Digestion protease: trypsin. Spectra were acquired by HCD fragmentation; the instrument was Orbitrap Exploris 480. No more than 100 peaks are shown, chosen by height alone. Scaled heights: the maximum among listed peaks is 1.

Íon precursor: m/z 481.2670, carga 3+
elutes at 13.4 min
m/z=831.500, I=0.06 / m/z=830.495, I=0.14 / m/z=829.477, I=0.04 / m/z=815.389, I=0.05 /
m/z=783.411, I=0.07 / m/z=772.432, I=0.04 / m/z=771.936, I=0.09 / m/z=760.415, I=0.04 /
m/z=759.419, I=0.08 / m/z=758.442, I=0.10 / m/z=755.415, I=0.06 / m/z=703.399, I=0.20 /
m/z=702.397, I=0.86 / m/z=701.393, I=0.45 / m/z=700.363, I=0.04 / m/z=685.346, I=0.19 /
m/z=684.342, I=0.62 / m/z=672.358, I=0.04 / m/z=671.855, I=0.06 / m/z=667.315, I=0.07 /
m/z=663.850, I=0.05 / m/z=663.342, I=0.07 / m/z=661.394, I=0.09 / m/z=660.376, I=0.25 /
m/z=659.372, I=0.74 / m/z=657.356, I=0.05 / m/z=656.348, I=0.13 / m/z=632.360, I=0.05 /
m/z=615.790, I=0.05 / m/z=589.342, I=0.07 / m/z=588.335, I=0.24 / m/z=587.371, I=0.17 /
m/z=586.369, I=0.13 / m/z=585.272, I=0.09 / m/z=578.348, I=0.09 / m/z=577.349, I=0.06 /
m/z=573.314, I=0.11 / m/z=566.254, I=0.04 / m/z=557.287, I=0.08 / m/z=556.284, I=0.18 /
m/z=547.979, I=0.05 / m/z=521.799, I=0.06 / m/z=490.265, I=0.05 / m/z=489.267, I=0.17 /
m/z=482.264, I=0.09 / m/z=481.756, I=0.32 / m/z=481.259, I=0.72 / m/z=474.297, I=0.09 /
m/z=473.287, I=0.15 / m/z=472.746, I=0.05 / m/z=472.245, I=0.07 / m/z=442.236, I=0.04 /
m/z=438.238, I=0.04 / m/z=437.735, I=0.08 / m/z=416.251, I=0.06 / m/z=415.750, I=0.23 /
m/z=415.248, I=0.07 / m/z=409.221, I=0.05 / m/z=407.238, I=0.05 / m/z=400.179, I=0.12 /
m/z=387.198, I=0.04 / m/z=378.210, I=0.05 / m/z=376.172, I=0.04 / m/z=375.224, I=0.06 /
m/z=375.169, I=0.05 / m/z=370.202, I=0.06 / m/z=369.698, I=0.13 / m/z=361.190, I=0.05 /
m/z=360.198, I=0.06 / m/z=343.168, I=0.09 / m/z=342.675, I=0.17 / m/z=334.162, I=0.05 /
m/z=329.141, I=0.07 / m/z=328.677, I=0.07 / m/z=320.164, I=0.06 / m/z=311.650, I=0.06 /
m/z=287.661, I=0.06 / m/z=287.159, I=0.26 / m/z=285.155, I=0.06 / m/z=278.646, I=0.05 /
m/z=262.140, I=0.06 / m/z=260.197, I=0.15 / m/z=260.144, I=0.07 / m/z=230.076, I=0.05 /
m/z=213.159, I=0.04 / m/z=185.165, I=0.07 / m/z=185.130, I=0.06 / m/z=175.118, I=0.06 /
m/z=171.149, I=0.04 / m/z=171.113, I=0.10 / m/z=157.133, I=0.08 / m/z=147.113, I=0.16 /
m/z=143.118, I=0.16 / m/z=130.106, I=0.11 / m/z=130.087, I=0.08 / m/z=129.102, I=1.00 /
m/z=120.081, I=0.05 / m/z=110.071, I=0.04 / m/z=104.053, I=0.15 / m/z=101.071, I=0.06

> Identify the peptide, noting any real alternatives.
VARDNQVAVNDLK
Match probability: 0.90

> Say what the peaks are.
101.071 is immonium Q, 129.102 is y1-H2O, 130.087 is y1-NH3, 130.106 is y1-H2O isotope, 143.118 is a2, 147.113 is y1, 171.113 is b2, 260.197 is y2, 278.646 is b5++, 285.155 is AVN internal, 334.162 is b6-NH3++, 342.675 is b6++, 375.224 is y3, 442.236 is b4, 472.245 is y4-NH3, 489.267 is y4, 490.265 is y4 isotope, 556.284 is b5, 557.287 is b5 isotope, 588.335 is y5, 589.342 is y5 isotope, 656.348 is a6, 657.356 is a6 isotope, 659.372 is y6, 660.376 is y6 isotope, 663.342 is y12-NH3++, 663.850 is y12-NH3++ isotope, 667.315 is b6-NH3, 671.855 is y12++, 672.358 is y12++ isotope, 684.342 is b6, 685.346 is b6 isotope, 755.415 is a7, 758.442 is y7, 783.411 is b7
Apparently also in the isolation window: MKDIINAR (2+, m/z 480.77): 175.118 is y1, 260.144 is b2, 360.198 is y3, 375.169 is b3, 473.287 is y4, 586.369 is y5, 701.393 is y6